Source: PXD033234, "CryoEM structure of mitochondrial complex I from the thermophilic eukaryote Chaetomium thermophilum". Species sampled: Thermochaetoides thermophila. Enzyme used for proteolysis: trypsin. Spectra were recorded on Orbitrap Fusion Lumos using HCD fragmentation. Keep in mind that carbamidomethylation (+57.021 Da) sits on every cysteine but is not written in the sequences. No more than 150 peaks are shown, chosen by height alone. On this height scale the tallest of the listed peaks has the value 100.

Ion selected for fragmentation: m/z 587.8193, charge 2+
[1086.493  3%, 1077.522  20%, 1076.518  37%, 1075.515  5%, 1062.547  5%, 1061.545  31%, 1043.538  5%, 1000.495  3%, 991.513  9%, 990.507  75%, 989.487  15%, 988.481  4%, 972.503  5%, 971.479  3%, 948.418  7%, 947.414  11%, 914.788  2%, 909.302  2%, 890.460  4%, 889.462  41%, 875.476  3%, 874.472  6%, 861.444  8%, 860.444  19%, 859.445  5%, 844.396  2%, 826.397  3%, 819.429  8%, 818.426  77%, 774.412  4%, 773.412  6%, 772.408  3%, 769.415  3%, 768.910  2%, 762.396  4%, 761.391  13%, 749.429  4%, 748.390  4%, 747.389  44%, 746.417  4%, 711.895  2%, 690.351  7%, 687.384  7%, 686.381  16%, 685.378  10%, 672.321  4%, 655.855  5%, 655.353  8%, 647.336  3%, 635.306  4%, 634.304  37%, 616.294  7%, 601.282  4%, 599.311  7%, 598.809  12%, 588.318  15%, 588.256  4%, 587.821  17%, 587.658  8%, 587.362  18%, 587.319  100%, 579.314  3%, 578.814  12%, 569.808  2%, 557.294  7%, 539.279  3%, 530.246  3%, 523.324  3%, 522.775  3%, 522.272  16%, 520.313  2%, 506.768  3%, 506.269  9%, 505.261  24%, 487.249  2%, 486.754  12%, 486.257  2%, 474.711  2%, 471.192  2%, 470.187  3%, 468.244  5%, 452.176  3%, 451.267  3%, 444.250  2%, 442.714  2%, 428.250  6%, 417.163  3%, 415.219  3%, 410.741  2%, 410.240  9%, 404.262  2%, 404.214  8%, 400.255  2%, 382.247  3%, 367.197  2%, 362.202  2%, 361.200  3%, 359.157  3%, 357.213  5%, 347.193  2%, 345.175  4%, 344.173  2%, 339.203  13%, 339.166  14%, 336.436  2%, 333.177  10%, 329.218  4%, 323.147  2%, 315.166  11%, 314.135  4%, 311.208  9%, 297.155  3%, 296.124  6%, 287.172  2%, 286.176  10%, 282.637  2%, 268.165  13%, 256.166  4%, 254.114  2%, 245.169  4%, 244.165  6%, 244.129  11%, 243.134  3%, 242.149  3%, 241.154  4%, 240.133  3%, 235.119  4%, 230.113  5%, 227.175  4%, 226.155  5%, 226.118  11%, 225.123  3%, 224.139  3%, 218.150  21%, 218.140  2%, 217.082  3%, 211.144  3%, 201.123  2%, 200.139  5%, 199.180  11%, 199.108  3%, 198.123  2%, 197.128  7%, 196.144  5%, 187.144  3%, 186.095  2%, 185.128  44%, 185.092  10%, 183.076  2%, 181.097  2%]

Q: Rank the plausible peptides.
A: IATAALETADAK, confident, 99%

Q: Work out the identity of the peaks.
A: 185.128 -> b2 | 200.139 -> y2-H2O | 201.123 -> y2-NH3 | 218.150 -> y2 | 225.123 -> LE-H2O internal | 226.118 -> ATA-H2O internal | 243.134 -> LE internal | 244.129 -> ATA internal | 256.166 -> AAL internal | 268.165 -> b3-H2O | 286.176 -> b3 | 315.166 -> y3-H2O | 329.218 -> a4 | 333.177 -> y3 | 339.203 -> b4-H2O | 357.213 -> b4 | 359.157 -> TADA internal | 400.255 -> a5 | 404.214 -> y4 | 410.240 -> b5-H2O | 415.219 -> ALET internal | 417.163 -> ETAD internal | 428.250 -> b5 | 486.754 -> y10-H2O^2+ | 487.249 -> y5-H2O | 505.261 -> y5 | 506.269 -> y5 isotope | 522.272 -> y11-H2O^2+ | 522.775 -> y11-H2O^2+ isotope | 523.324 -> b6-H2O | 578.814 -> p-H2O^2+ | 579.314 -> p-H2O^2+ isotope | 587.821 -> p^2+ | 588.318 -> p^2+ isotope | 616.294 -> y6-H2O | 634.304 -> y6 | 635.306 -> y6 isotope | 747.389 -> y7 | 748.390 -> y7 isotope | 818.426 -> y8 | 819.429 -> y8 isotope | 889.462 -> y9 | 890.460 -> y9 isotope | 972.503 -> y10-H2O | 990.507 -> y10 | 991.513 -> y10 isotope | 1043.538 -> y11-H2O | 1061.545 -> y11 | 1062.547 -> y11 isotope

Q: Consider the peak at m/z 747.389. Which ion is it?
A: m/z 747.389 is assigned as y7, that is, the last 7 residues (LETADAK), charge 1+.

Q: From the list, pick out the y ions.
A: y2, y3, y4, y5, y6, y7, y8, y9, y10 and y11.

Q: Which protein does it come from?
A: Putative mitochondrion protein (CTHT_0058180, G0SCR7, Chaetomium thermophilum), residues 163 to 174.